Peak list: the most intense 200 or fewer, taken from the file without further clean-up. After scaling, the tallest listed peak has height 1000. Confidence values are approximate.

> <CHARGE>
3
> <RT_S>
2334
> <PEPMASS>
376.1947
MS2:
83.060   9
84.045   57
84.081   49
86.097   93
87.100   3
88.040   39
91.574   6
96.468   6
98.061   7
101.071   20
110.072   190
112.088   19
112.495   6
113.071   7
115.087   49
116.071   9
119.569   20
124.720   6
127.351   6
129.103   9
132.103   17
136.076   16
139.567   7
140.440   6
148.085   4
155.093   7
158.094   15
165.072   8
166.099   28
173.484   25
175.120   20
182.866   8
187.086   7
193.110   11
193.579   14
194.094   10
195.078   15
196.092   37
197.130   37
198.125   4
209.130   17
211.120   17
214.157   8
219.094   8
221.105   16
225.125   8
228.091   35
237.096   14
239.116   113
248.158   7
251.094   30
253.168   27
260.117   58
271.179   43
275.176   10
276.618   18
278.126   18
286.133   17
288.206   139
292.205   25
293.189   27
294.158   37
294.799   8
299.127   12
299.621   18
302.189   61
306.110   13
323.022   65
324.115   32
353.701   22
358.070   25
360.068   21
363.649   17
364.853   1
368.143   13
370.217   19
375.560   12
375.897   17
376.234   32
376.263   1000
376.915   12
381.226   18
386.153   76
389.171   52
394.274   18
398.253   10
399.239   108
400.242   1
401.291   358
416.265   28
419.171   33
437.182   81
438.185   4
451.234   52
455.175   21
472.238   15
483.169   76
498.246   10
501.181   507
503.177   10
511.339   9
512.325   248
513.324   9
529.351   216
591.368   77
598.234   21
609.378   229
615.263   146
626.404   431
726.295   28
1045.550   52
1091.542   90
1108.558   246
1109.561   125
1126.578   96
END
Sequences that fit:
- HTM[Oxidation]DPQLRL | 99%
Modified residues: oxidation on M3
Chemical formula: C47H79N15O15S
Mass error: +1.9 ppm
Explained intensity: 50%
Cleavages seen: 7 of 8
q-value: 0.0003
Protein: Fatty acid synthase (FASN, P49327)
Residues: 73-81
Taxon: Homo sapiens
Neutral mass: 1125.562 Da
Annotation:
- 132.103: y1
- 288.206: y2
- 401.291: y3
- 529.351: y4
- 626.404: y5
- 239.116: b2
- 386.153: b3
- 193.579: b3++
- 501.181: b4
- 251.094: b4++
- 598.234: b5
- 299.621: b5++
- 726.295: b6
- 363.649: b6++
- 498.246: b8++
- 271.179: y2-NH3
- 511.339: y4-H2O
- 512.325: y4-NH3
- 609.378: y5-NH3
- 221.105: b2-H2O
- 368.143: b3-H2O
- 437.182: b4-CH4SO
- 483.169: b4-H2O
- 211.120: a2
- 1126.578: precursor
- 398.253: int(QLR)
- 84.045: imm(Q-NH3)
- 86.097: imm(L/I)
- 88.040: imm(D)
- 101.071: imm(Q)
- 110.072: imm(H)
- 112.088: imm(R-NH3)
- 87.100: imm(L/I) iso1
- 438.185: b4-CH4SO iso1
- 513.324: y4-NH3 iso1

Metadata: Source species: Homo sapiens. Recorded for this sample: run type: fraction series; strain: SK-N-MC expressing HLA-A*02:01; material: cells; health: Ewing sarcoma; treatment: untreated; extract: HLA class I peptides (bb7.2 immunoprecipitation); fraction: 10. The analysis was done without digesting the sample with a protease. Instrument = Orbitrap Fusion.